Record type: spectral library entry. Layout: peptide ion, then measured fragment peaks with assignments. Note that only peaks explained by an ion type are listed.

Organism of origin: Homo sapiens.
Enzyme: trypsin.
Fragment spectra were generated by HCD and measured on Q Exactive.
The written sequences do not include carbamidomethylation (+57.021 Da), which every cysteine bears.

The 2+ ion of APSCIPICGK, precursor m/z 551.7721
129.102 26 y1-18
130.086 5 y1-17
133.043 5 imm(C(cam))
141.102 24 a2
147.113 9 y1
157.097 6 int PS-28
169.097 16 b2
183.149 4 int IP-28
185.092 8 int PS
186.124 3 y2-18
204.134 8 y2
211.144 4 int IP
228.134 3 a3
248.070 8 int SC
256.129 5 b3
327.112 7 int PSC-18
345.122 13 int PSC
364.164 33 y3
371.174 11 int CIP
416.159 7 b4
458.205 8 int PSCI
477.248 4 y4
501.248 6 a5
516.254 23 y9^2
529.241 4 b5
574.300 100 y5
687.385 15 y6
847.415 15 y7
934.446 39 y8
Posterior probability: 0.99

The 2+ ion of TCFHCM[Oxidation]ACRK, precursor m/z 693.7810
110.071 68 imm(H)
120.081 13 imm(F)
129.102 40 y1-18
147.113 25 y1
262.086 51 b2
463.246 7 y3
489.707 14 y7^2
531.241 11 y8-64^2
534.281 7 y4
546.210 14 b4
563.240 14 y8^2
617.318 8 y5-64
661.781 100 p-64^2
684.774 8 p-18^2
706.240 7 b5
777.349 59 y6-64
841.345 38 y6
914.404 36 y7-64
978.407 14 y7
1061.470 13 y8-64
1125.470 9 y8
Posterior probability: 0.99

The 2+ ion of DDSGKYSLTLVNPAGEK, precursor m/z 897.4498
129.102 98 y1-18
130.086 7 y1-17
147.113 13 y1
169.097 4 int PA
186.124 40 int GK
226.118 4 int PAG
231.061 10 b2
258.145 5 y2-18
273.156 16 int SGK
276.155 6 y2
300.082 4 b3-18
318.093 4 b3
333.177 26 y3
355.161 12 int PAGE
357.104 12 b4-18
375.114 7 b4
404.213 8 y4
436.219 10 int SGKY
483.256 7 y5-18
485.199 9 b5-18
501.266 100 y5
503.209 16 b5
597.299 4 y6-18
598.282 10 y6-17
615.309 58 y6
638.277 9 a6
648.261 20 b6-18
666.272 38 b6
710.395 9 y13^2
714.377 31 y7
735.291 6 b7-18
738.904 4 y14^2
739.407 5 y14^2+i
753.303 13 b7
773.418 4 y15-18^2
773.919 4 y15-18^2+i
782.421 18 y15^2
827.461 28 y8
838.392 4 a8
839.935 7 y16^2
848.379 7 b8-18
866.387 11 b8
888.443 11 p-18^2
888.944 14 p-18^2+i
928.508 56 y9
949.424 6 b9-18
967.434 8 b9
1041.592 27 y10
1062.507 5 b10-18
1080.519 8 b10
1110.616 4 y11-18
1128.624 73 y11
1161.578 4 b11-18
1179.588 11 b11
1273.680 4 y12-18
1291.688 67 y12
Posterior probability: 0.99